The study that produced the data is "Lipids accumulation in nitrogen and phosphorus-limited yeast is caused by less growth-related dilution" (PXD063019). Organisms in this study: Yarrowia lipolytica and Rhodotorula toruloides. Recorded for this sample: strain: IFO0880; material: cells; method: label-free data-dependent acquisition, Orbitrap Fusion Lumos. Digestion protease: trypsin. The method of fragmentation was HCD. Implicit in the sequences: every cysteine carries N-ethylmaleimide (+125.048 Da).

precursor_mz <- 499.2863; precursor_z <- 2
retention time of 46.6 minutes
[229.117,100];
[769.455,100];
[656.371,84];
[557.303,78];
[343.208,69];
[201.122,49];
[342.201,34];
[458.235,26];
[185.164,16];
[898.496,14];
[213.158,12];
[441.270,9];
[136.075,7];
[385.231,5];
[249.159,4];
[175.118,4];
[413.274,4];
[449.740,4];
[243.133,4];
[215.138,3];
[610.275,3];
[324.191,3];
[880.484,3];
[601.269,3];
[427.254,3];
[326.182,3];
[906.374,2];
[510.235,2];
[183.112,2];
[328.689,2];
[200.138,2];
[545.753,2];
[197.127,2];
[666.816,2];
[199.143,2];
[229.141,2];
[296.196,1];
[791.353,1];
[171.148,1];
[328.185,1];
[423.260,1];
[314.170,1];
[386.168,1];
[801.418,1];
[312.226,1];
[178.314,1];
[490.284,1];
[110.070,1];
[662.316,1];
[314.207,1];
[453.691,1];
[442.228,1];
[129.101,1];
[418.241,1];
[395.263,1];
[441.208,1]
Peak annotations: b2 (229.117) | y7 (769.455) | y6 (656.371) | y5 (557.303) | y3 (343.208) | a2 (201.122) | b3 (342.201) | y4 (458.235) | internal IV-CO (185.164) | y8 (898.496) | internal IV (213.158) | b4 (441.270) | y7^2 (385.231) | y1 (175.118) | a4 (413.274) | internal EI (243.133) | internal EI-CO (215.138) | b3-H2O (324.191) | y8-H2O (880.484) | internal IVVD (427.254) | y3-NH3 (326.182) | y6^2 (328.689) | internal VV (199.143) | internal VV-CO (171.148) | b4-H2O (423.260) | internal VVD (314.170) | internal IVV (312.226) | p-H2O^2 (490.284) | a3 (314.207) | y4-NH3 (441.208)
Leading candidate: VEIVVDPAR
Reliability: 0.99
Bond coverage: 7 of 8
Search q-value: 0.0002